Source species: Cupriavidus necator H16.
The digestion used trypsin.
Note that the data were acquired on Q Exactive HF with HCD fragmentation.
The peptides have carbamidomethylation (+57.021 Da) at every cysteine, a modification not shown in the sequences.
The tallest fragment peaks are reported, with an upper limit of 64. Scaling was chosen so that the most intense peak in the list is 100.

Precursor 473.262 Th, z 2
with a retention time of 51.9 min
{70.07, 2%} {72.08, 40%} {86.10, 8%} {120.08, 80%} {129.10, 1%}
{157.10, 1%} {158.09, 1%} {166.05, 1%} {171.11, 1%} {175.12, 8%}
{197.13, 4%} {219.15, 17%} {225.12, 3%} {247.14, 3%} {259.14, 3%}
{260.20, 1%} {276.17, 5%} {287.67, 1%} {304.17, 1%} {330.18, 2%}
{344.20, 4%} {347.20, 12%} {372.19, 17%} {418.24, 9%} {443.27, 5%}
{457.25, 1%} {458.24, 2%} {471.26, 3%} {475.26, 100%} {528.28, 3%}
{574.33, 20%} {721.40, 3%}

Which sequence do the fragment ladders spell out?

The precursor is at m/z 473.262, its charge is 2+, and its neutral mass is 944.509 Da.

y ions, from the C-terminus, starting at water plus a proton (19.018):
y1 175.12: +156.10 = R
y2 276.17: +101.05 = T
y3 347.20: +71.03 = A
y4 418.24: +71.04 = A
y5 475.26: +57.02 = G
y6 574.33: +99.07 = V
y7 721.40: +147.07 = F
Gap between the last y ion and the whole peptide (MH+): 224.12 = a stretch of undetermined residues

b ladder, read from the N-terminal end, beginning with a proton (1.007):
b 225.12: +224.11 = a stretch of undetermined residues
b 372.19: +147.07 = F
b 471.26: +99.07 = V
b 528.28: +57.02 = G

Reading, N- to C-terminus: [gap 224.11]FVGAATR (unresolved stretches are given as masses).

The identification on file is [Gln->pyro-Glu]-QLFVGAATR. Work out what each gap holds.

224.11: [Gln->pyro-Glu]-QL, 224.116 by calculation
Its calculated mass is 944.508 Da, and the precursor gives 944.509.

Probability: 0.99
Peak identities:
- imm V, 72.08
- imm L/I, 86.10
- imm F, 120.08
- internal VG-CO, 129.10
- internal VG, 157.10
- y1-NH3+, 158.09
- y1+, 175.12
- a2+, 197.13
- internal FV-CO, 219.15
- b2+, 225.12
- internal FV, 247.14
- y2-NH3+, 259.14
- y2+, 276.17
- y6++, 287.67
- internal FVG, 304.17
- y3-NH3+, 330.18
- a3+, 344.20
- y3+, 347.20
- b3+, 372.19
- y4+, 418.24
- a4+, 443.27
- y5-H2O+, 457.25
- y5-NH3+, 458.24
- b4+, 471.26
- y5+, 475.26
- b5+, 528.28
- y6+, 574.33
- y7+, 721.40